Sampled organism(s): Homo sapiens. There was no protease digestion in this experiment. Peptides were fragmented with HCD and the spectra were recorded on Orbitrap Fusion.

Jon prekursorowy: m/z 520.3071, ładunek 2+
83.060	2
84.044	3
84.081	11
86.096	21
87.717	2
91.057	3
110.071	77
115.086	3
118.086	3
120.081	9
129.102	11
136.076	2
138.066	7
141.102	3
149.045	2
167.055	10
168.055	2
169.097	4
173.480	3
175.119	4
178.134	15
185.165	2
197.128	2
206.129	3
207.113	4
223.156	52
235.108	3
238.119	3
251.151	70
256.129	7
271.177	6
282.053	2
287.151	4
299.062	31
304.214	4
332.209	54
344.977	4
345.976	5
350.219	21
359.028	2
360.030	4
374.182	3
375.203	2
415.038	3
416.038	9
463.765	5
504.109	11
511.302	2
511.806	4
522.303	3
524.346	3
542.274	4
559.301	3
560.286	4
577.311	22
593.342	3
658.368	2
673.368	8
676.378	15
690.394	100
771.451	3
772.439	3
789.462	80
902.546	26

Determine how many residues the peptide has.
Number of residues: 9.

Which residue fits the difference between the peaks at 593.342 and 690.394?
A gap of 97.052 fits proline (P), residue mass 97.053.

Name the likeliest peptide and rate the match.
HLVPASFRL
How sure: high, 99%
Lower-ranked matches: none close

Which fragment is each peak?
{"y(4)": 522.303, "y(5)": 593.342, "y(6)": 690.394, "y(7)": 789.462, "y(8)": 902.546, "b(2)": 251.151, "b(3)": 350.219, "y(2)-NH3": 271.177, "y(6)-NH3": 673.368, "y(7)-H2O": 771.451, "y(7)-NH3": 772.439, "b(3)-H2O": 332.209, "a(2)": 223.156, "p-H2O++": 511.302, "PA-CO internal": 141.102, "PA internal": 169.097, "VP internal": 197.128, "SF-CO internal": 207.113, "SF internal": 235.108, "PAS-H2O internal": 238.119, "PAS internal": 256.129, "PASFR internal": 559.301, "imm. L/I": 86.096, "imm. H": 110.071, "imm. F": 120.081}

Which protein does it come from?
Mini-chromosome maintenance complex-binding protein (MCMBP, Q9BTE3), residues 412 to 420.

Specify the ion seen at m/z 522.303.
The ion y(4) gives the peak at m/z 522.303; it corresponds to the last 4 residues (SFRL), charge 1+.